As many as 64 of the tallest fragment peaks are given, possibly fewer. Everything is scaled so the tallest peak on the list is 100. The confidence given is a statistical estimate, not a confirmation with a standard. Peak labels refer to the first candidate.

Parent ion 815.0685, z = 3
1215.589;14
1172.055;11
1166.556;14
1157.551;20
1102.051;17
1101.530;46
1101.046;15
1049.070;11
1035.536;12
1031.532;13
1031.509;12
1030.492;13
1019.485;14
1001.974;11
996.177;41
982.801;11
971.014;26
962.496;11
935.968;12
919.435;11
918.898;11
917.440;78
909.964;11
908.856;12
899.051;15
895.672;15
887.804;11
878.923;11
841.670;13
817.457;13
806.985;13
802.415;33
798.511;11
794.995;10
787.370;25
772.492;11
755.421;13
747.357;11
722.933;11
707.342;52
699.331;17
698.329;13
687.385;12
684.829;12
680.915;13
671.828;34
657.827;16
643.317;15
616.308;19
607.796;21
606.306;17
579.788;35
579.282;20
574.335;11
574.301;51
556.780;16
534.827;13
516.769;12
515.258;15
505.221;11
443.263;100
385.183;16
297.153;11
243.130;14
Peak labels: 243.130 -> b2 | 385.183 -> b6-H2O^2 | 443.263 -> y4 | 515.258 -> b8^2 | 574.301 -> y5 | 579.282 -> b9^2 | 606.306 -> y11-H2O^2 | 607.796 -> b10^2 | 671.828 -> b11^2 | 687.385 -> y6 | 698.329 -> b12-H2O^2 | 699.331 -> y13-NH3^2 | 707.342 -> b12^2 | 787.370 -> b6 | 802.415 -> y7 | 878.923 -> b15^2 | 917.440 -> y8 | 962.496 -> y17-NH3^2 | 971.014 -> y17^2 | 1035.536 -> y18^2 | 1101.046 -> y19^2 | 1157.551 -> b9
Sequences that fit:
1. IEMEQRLEQGQAIDDLMPAQK	99%
Modified residues: none; Elemental formula: C102H171N29O36S2; Theoretical neutral mass: 2442.1883 Da; Error: -1.9 ppm; Intensity explained: 50%; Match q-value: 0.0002; Protein match: Creatine kinase B-type (Ckb, Q04447); Organism: Mus musculus; Stretches of unproven order: I1-E2, Q5-R6, L7-E8, P18-K21

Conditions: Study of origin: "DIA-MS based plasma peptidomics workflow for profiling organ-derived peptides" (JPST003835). Taxonomy: Mus musculus. Sample details: material: cerebellum; extract: endogenous peptide extract. The workflow contained no protease digestion step. Data acquired on timsTOF HT.